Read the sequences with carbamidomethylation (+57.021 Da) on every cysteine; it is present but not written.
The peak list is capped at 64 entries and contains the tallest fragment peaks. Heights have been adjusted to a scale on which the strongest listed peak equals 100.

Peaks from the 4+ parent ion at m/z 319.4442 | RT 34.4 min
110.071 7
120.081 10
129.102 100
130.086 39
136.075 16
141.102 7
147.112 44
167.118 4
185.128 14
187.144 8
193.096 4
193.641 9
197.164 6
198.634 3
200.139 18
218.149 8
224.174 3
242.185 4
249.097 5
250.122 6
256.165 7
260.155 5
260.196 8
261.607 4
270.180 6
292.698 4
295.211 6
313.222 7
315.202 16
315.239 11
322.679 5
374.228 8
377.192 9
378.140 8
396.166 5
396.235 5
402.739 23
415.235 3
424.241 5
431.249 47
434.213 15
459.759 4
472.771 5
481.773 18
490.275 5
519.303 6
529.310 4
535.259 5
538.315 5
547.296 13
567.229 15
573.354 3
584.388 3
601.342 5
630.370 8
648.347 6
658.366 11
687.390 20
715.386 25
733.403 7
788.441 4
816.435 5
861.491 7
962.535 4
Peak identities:
147.112	y1
218.149	y2
315.202	y3
584.388	y5
292.698	y5²⁺
374.228	y6²⁺
402.739	y7²⁺
861.491	y8
431.249	y8²⁺
962.535	y9
481.773	y9²⁺
538.315	y10²⁺
200.139	b2
313.222	b3
424.241	b8²⁺
529.310	b10²⁺
129.102	y1-H2O
130.086	y1-NH3
472.771	y9-H2O²⁺
295.211	b3-H2O
198.634	b4-H2O²⁺
415.235	b8-H2O²⁺
242.185	KI internal
377.192	GYR internal
434.213	GGYR internal
490.275	GYRL internal
136.075	immonium Y
Best candidate: AKITGGYRLPAK (prob. 0.99)
Modifications: none
Chemical formula: C58H99N17O15
Calculated mass: 1273.7507 Da
Error: -2.3 ppm
Explained intensity: 60%
Source protein: ADP-ribose glycohydrolase MACROD1 (MACROD1, Q9BQ69)
Species: Homo sapiens
Precursor neutral mass: 1273.748 Da
Order not shown by the fragments: A1-K2

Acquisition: The sample derives from Homo sapiens. Digest: trypsin. Dissociation method: HCD.